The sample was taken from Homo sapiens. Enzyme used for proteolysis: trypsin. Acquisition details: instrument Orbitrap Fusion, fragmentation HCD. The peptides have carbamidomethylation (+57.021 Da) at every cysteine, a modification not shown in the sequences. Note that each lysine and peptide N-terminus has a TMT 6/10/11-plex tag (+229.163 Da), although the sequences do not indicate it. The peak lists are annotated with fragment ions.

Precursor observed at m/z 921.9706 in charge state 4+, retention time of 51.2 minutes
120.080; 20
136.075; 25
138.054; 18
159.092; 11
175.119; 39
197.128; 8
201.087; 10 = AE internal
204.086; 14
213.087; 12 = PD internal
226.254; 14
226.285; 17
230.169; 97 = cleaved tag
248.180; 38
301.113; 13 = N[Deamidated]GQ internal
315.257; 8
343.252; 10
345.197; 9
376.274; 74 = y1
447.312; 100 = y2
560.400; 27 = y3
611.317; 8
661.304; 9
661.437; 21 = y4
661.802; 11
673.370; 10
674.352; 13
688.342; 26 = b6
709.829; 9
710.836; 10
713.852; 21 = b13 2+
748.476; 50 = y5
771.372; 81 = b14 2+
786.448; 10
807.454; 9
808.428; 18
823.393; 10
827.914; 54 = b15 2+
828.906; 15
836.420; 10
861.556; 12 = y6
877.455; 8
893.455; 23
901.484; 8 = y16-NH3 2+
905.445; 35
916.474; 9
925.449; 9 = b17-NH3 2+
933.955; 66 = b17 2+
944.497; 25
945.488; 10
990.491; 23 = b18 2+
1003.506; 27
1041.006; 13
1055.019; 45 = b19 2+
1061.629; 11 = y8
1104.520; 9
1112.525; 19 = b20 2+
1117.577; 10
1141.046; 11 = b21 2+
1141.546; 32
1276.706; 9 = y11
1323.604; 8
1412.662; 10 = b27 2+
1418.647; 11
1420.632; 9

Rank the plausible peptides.
TGAGGDGLARPEDDLPDLEN[Deamidated]GQGSAAEISTIAK, high, 98%

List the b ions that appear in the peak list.
b6, b13, b14, b15, b17, b18, b19, b20, b21 and b27.

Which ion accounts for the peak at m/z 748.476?
The peak at m/z 748.476 is y5: the last 5 residues (STIAK), charge 1+.